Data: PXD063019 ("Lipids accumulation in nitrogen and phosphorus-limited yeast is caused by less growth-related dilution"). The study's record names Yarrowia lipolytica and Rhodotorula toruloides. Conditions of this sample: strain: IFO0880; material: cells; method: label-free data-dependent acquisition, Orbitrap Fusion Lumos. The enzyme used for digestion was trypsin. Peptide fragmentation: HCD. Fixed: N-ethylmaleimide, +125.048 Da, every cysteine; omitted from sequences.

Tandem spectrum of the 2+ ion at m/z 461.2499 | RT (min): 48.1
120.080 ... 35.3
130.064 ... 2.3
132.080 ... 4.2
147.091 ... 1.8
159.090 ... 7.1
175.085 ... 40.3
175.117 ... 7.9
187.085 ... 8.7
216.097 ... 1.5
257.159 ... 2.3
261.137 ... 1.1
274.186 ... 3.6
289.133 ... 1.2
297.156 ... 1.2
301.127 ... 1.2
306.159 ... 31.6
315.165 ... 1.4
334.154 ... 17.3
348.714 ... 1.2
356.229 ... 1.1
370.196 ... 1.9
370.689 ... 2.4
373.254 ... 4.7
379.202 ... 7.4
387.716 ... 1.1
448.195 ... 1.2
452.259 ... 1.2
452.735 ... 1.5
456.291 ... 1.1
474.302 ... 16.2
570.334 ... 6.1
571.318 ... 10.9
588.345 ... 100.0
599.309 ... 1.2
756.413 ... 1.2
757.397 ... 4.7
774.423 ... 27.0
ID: FWNTVVR (confidence 0.99)
Mods: none | Calculated monoisotopic mass: 920.4868 Da | Share of listed intensity explained: 81% | Residues the ladder does not order: none
Annotation: 120.08 = F immonium, 159.09 = W immonium, 175.12 = y1, 216.10 = int NT, 257.16 = y2-NH3, 274.19 = y2, 297.16 = int NTV-H2O, 301.13 = int WN, 306.16 = a2, 315.17 = int NTV, 334.15 = b2, 356.23 = y3-NH3, 373.25 = y3, 379.20 = y6-NH3 2+, 387.72 = y6 2+, 448.20 = b3, 452.74 = precursor-NH3 2+, 456.29 = y4-H2O, 474.30 = y4, 570.33 = y5-H2O, 571.32 = y5-NH3, 588.35 = y5, 756.41 = y6-H2O, 757.40 = y6-NH3, 774.42 = y6